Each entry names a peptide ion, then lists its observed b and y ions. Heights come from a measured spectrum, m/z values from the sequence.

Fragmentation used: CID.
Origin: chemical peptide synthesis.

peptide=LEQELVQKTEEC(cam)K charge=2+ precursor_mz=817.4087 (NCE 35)
[
243.134 | 53 <b2+>
307.143 | 341 <y2+>
371.193 | 196 <b3+>
436.186 | 124 <y3+>
461.719 | 6 <y7++>
500.235 | 204 <b4+>
511.253 | 30 <y8++>
535.298 | 9 <b9++>
565.229 | 193 <y4+>
567.795 | 69 <y9++>
613.319 | 231 <b5+>
632.316 | 75 <y10++>
664.341 | 19 <b11++>
666.276 | 609 <y5+>
696.345 | 773 <y11++>
712.388 | 310 <b6+>
744.356 | 39 <b12++>
760.867 | 233 <y12++>
794.371 | 591 <y6+>
840.446 | 130 <b7+>
922.430 | 764 <y7+>
968.541 | 65 <b8+>
1021.498 | 1000 <y8+>
1069.589 | 182 <b9+>
1134.582 | 539 <y9+>
1198.631 | 245 <b10+>
1263.625 | 276 <y10+>
1327.674 | 487 <b11+>
1391.683 | 72 <y11+>
1487.705 | 86 <b12+>
1520.726 | 3 <y12+>
]

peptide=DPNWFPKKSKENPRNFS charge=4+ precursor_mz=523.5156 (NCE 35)
[
213.087 | 83 <b2+>
253.118 | 25 <y2+>
262.135 | 11 <y4++>
310.661 | 50 <y5++>
327.130 | 41 <b3+>
331.170 | 11 <y8+++>
338.512 | 7 <b8+++>
360.181 | 8 <y9+++>
367.161 | 21 <y3+>
367.522 | 21 <b9+++>
367.683 | 21 <y6++>
402.879 | 50 <y10+++>
410.221 | 51 <b10+++>
432.204 | 21 <y7++>
443.216 | 46 <b7++>
445.577 | 92 <y11+++>
453.235 | 79 <b11+++>
477.928 | 195 <y12+++>
496.251 | 396 <y8++>
507.264 | 221 <b8++>
523.262 | 1 <y4+>
526.951 | 13 <y13+++>
539.767 | 118 <y9++>
603.815 | 164 <y10++>
620.315 | 316 <y5+>
626.992 | 1000 <y15+++>
659.343 | 307 <y16+++>
660.278 | 136 <b5+>
662.671 | 569 <b16+++>
667.862 | 75 <y11++>
679.349 | 145 <b11++>
716.389 | 268 <y12++>
734.358 | 46 <y6+>
736.370 | 45 <b12++>
757.330 | 76 <b6+>
789.923 | 94 <y13++>
863.401 | 30 <y7+>
882.963 | 23 <y14++>
885.425 | 12 <b7+>
939.984 | 9 <y15++>
988.510 | 1 <y16++>
991.496 | 5 <y8+>
1013.520 | 1 <b8+>
1078.528 | 6 <y9+>
1206.623 | 5 <y10+>
]

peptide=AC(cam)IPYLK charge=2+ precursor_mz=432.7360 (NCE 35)
[
147.113 | 28 <y1+>
232.075 | 484 <b2+>
260.197 | 10 <y2+>
317.202 | 18 <y5++>
345.159 | 221 <b3+>
397.217 | 159 <y6++>
423.260 | 16 <y3+>
442.212 | 4 <b4+>
520.313 | 767 <y4+>
605.275 | 7 <b5+>
633.397 | 1000 <y5+>
718.359 | 83 <b6+>
793.428 | 15 <y6+>
]

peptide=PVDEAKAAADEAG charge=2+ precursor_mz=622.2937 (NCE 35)
[
197.128 | 41 <b2+>
276.119 | 13 <y3+>
312.155 | 72 <b3+>
356.187 | 1 <b7++>
391.146 | 27 <y4+>
391.706 | 6 <b8++>
427.224 | 11 <b9++>
441.198 | 79 <b4+>
462.183 | 74 <y5+>
484.738 | 145 <b10++>
512.235 | 141 <b5+>
524.233 | 2 <y11++>
533.220 | 36 <y6+>
549.259 | 562 <b11++>
584.778 | 1000 <b12++>
604.257 | 45 <y7+>
640.330 | 78 <b6+>
711.367 | 90 <b7+>
732.352 | 78 <y8+>
782.404 | 199 <b8+>
803.389 | 97 <y9+>
853.441 | 185 <b9+>
932.432 | 56 <y10+>
968.468 | 121 <b10+>
1047.459 | 271 <y11+>
1097.511 | 84 <b11+>
1146.527 | 20 <y12+>
1168.548 | 1 <b12+>
]

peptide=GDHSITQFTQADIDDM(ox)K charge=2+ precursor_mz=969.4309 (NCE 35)
[
294.148 | 235 <y2+>
310.115 | 40 <b3+>
397.147 | 84 <b4+>
409.175 | 172 <y3+>
476.208 | 2 <y8++>
494.230 | 21 <b9++>
510.231 | 195 <b5+>
524.202 | 319 <y4+>
558.259 | 13 <b10++>
600.266 | 7 <y10++>
611.278 | 168 <b6+>
637.286 | 481 <y5+>
651.291 | 11 <b12++>
714.819 | 36 <y12++>
739.337 | 390 <b7+>
752.313 | 354 <y6+>
765.347 | 14 <b14++>
771.361 | 5 <y13++>
814.877 | 25 <y14++>
822.860 | 33 <b15++>
823.350 | 528 <y7+>
883.407 | 1000 <y15++>
886.405 | 516 <b8+>
896.378 | 54 <b16++>
951.409 | 802 <y8+>
987.453 | 200 <b9+>
1052.456 | 636 <y9+>
1115.512 | 309 <b10+>
1186.549 | 397 <b11+>
1199.525 | 571 <y10+>
1301.576 | 534 <b12+>
1327.583 | 164 <y11+>
1414.660 | 434 <b13+>
1428.631 | 652 <y12+>
1529.687 | 287 <b14+>
1541.715 | 113 <y13+>
1628.747 | 268 <y14+>
1644.714 | 539 <b15+>
1791.749 | 9 <b16+>
]

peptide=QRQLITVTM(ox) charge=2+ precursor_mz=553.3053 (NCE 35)
[
166.053 | 149 <y1+>
267.101 | 766 <y2+>
285.167 | 27 <b2+>
366.169 | 191 <y3+>
370.724 | 16 <b6++>
413.226 | 25 <b3+>
420.259 | 25 <b7++>
467.217 | 891 <y4+>
470.782 | 188 <b8++>
489.276 | 3 <y8++>
526.310 | 192 <b4+>
580.301 | 99 <y5+>
639.394 | 1000 <b5+>
693.385 | 18 <y6+>
740.441 | 287 <b6+>
821.444 | 44 <y7+>
839.510 | 803 <b7+>
940.557 | 407 <b8+>
977.545 | 3 <y8+>
]